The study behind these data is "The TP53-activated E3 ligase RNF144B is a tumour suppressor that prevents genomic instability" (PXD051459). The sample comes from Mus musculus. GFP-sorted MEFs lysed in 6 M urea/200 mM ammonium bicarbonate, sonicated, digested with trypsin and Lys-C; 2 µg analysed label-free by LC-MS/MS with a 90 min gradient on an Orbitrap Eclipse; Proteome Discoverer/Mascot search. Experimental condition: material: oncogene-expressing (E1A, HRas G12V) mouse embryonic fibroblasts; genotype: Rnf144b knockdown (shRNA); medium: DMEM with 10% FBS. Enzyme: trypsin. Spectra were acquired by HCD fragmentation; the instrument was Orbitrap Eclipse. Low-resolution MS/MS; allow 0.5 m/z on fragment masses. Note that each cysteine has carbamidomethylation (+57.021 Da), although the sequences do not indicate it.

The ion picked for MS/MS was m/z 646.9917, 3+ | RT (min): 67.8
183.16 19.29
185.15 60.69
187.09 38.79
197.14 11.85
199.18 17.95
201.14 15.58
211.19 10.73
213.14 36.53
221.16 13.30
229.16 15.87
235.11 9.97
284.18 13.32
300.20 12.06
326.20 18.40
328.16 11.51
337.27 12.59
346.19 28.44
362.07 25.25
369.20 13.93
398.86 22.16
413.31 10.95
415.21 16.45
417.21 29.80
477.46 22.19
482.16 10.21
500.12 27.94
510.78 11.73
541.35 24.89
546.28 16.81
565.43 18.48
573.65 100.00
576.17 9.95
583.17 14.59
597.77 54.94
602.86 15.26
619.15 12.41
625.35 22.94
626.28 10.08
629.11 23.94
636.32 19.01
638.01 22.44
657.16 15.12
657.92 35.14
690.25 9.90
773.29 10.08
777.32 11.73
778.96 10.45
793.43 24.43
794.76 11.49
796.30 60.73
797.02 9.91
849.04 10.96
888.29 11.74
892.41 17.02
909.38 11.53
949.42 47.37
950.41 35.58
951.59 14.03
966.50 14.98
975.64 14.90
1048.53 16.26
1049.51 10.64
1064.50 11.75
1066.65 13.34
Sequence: unidentified